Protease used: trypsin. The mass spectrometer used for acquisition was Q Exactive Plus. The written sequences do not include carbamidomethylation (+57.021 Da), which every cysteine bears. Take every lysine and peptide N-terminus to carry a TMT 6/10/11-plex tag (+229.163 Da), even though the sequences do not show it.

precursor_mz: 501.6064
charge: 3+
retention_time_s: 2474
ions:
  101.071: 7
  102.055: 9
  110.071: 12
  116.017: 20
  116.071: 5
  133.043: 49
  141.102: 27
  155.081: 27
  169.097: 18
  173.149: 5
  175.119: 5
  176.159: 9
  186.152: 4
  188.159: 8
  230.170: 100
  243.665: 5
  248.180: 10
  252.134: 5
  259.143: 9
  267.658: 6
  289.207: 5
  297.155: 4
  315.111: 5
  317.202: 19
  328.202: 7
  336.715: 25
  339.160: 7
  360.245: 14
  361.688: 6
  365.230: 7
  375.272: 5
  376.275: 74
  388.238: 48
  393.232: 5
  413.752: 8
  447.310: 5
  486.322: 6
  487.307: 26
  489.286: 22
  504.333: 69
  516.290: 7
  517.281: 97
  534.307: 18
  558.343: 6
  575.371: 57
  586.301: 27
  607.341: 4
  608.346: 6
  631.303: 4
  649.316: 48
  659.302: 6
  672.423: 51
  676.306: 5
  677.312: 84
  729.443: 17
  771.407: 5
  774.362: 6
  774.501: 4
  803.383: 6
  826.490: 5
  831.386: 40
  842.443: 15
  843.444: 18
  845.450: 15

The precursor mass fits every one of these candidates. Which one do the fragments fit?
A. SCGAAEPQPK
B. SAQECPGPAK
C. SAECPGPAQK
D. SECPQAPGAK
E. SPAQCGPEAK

Which one? C, SAECPGPAQK. Per candidate, the matched b and y ions number 2 for A, 5 for B, 14 for C, 7 for D and 3 for E.

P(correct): 99%
Fragment matches: y1 = 376.275, y2 = 504.333, y3 = 575.371, y4 = 672.423, y4^2 = 336.715, y5 = 729.443, y6 = 826.490, y6^2 = 413.752, b1 = 317.202, b2 = 388.238, b3 = 517.281, b4 = 677.312, b5 = 774.362, b6 = 831.386, y2-H2O = 486.322, y2-NH3 = 487.307, y3-NH3 = 558.343, y4-NH3^2 = 328.202, b4-H2O = 659.302, a1 = 289.207, a2 = 360.245, a3 = 489.286, a4 = 649.316, int(PA-CO) = 141.102, int(PG) = 155.081, int(PA) = 169.097, int(PGP) = 252.134, int(PAQ) = 297.155, int(CPG) = 315.111, imm Q = 101.071, imm E = 102.055, imm C(cam) = 133.043, intact tag = 230.170